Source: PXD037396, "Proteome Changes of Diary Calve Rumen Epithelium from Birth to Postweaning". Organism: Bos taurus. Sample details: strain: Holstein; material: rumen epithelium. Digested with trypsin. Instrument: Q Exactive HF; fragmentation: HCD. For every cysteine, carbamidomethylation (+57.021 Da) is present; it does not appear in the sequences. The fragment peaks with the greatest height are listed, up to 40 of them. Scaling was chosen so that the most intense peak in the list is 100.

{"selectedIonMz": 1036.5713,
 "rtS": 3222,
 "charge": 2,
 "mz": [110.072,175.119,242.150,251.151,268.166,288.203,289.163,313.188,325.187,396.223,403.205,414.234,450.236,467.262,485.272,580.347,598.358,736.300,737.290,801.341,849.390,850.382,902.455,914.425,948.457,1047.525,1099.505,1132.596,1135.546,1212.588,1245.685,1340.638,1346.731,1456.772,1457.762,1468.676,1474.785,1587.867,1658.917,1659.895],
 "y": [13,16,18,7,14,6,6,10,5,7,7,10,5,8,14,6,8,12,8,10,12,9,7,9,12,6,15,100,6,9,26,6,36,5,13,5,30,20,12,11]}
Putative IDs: {"ATLQALQTLPEENYLVLR": "90%"}
PTMs: none | Formula: C93H154N24O29 | Monoisotopic mass: 2071.1314 Da | Error: -1.6 ppm | Share of listed intensity explained: 67% | Species: Bos taurus | Measured neutral mass: 2071.128 Da | Order not fixed by the main ion series: A1-Q4, P10-V16
Marked peaks: 175.119 = y1 | 288.203 = y2 | 1132.596 = y9 | 1245.685 = y10 | 1346.731 = y11 | 1474.785 = y12 | 1587.867 = y13 | 1658.917 = y14 | 414.234 = b4 | 485.272 = b5 | 598.358 = b6 | 1456.772 = y12-H2O | 1457.762 = y12-NH3 | 268.166 = b3-H2O | 396.223 = b4-H2O | 467.262 = b5-H2O | 580.347 = b6-H2O | 242.150 = int(LQ) | 313.188 = int(LQA)
Likely also present: HLYEEELGQLQTQASDMSVVLSMDNNR, charge 3, m/z 1036.49; its peaks: 251.151 = b2 | 289.163 = y2 | 403.205 = y3 | 736.300 = y6 | 801.341 = b6 | 849.390 = y7 | 914.425 = b7 | 948.457 = y8 | 1047.525 = y9 | 1099.505 = b9 | 1212.588 = b10